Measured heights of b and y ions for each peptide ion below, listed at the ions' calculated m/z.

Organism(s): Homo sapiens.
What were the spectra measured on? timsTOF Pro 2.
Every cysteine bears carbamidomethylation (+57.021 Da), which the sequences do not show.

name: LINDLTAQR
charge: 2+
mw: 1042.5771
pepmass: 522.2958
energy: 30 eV
930.500 : 2542 [y_8], 817.416 : 10000 [y_7], 703.373 : 7515 [y_6], 588.346 : 4238 [y_5], 569.329 : 3333 [b_5]
475.262 : 4690 [y_4], 456.245 : 1752 [b_4], 374.215 : 2373 [y_3], 303.178 : 3616 [y_2]

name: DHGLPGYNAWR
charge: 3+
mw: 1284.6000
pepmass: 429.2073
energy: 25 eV
863.416 : 4785 [y_7], 766.363 : 3589 [y_6], 740.336 : 2307 [b_7], 709.342 : 2222 [y_5], 577.273 : 6753 [b_6]
546.278 : 4614 [y_4], 520.251 : 4700 [b_5], 432.235 : 8291 [y_3], 423.199 : 10000 [b_4], 361.198 : 854 [y_2]
310.115 : 5469 [b_3]

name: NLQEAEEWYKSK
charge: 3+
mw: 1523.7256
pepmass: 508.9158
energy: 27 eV
1169.547 : 4634 [y_9], 1040.505 : 2439 [y_8], 969.468 : 4756 [y_7], 840.425 : 4390 [y_6], 711.382 : 9390 [y_5]
685.315 : 1219 [b_6], 649.307 : 5977 [y_10++], 585.277 : 7925 [y_9++], 525.303 : 9512 [y_4], 520.756 : 6709 [y_8++]
485.237 : 10000 [y_7++], 362.240 : 7925 [y_3]

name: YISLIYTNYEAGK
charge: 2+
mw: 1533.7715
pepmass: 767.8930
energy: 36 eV
1260.615 : 2279 [b_10], 1258.631 : 1544 [y_11], 1171.599 : 3970 [y_10], 1058.515 : 5439 [y_9], 945.431 : 9336 [y_8]
782.368 : 10000 [y_7], 681.320 : 2206 [y_6], 590.355 : 5366 [b_5], 567.277 : 3530 [y_5], 477.271 : 3235 [b_4]
364.187 : 5366 [b_3]

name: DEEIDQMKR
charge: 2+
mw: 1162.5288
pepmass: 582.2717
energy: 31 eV
1048.509 : 264 [y_8], 989.424 : 172 [b_8], 919.467 : 5117 [y_7], 861.329 : 403 [b_7], 790.424 : 4412 [y_6]
730.289 : 185 [b_6], 677.340 : 10000 [y_5], 602.230 : 535 [b_5], 562.313 : 1229 [y_4], 487.203 : 542 [b_4]
434.254 : 779 [y_3], 374.119 : 1373 [b_3], 303.214 : 324 [y_2], 245.077 : 542 [b_2]

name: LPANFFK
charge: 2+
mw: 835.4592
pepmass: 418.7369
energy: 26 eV
723.382 : 9570 [y_6], 690.361 : 3035 [b_6], 626.330 : 10000 [y_5], 555.293 : 3931 [y_4], 543.293 : 467 [b_5]
441.250 : 3462 [y_3], 396.224 : 1089 [b_4], 294.181 : 2179 [y_2]

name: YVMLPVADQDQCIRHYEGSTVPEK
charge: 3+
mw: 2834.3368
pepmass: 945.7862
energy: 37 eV
1221.590 : 4712 [y_21++], 1165.047 : 5674 [y_20++], 1116.521 : 3364 [y_19++], 1031.468 : 8076 [y_17++], 973.955 : 10000 [y_16++]
774.422 : 1154 [b_7], 604.316 : 5864 [b_5], 507.264 : 8271 [b_4], 394.180 : 5190 [b_3], 263.139 : 5962 [b_2]

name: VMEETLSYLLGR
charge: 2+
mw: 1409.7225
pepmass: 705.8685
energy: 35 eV
1311.661 : 3157 [y_11], 1180.621 : 4094 [y_10], 1066.513 : 585 [b_9], 1051.578 : 3157 [y_9], 922.536 : 10000 [y_8]
821.488 : 7368 [y_7], 790.365 : 2690 [b_7], 708.404 : 6899 [y_6], 703.333 : 3508 [b_6], 621.372 : 2106 [y_5]
590.249 : 2222 [b_5], 458.309 : 2690 [y_4], 360.159 : 3042 [b_3], 345.224 : 3801 [y_3], 231.116 : 2983 [b_2]

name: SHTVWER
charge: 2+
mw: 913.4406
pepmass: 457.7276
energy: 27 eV
827.416 : 403 [y_6], 740.336 : 583 [b_6], 690.357 : 10000 [y_5], 611.294 : 286 [b_5], 589.309 : 3289 [y_4]
490.241 : 2004 [y_3], 425.214 : 307 [b_4], 326.146 : 742 [b_3], 225.098 : 1708 [b_2]

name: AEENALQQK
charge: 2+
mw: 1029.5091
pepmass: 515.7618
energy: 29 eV
959.479 : 1440 [y_8], 884.411 : 2321 [b_8], 830.437 : 10000 [y_7], 701.394 : 5122 [y_6], 628.294 : 2200 [b_6]
587.351 : 5161 [y_5], 516.314 : 6641 [y_4], 515.210 : 3999 [b_5], 444.173 : 1200 [b_4], 403.230 : 2800 [y_3]
275.171 : 6118 [y_2]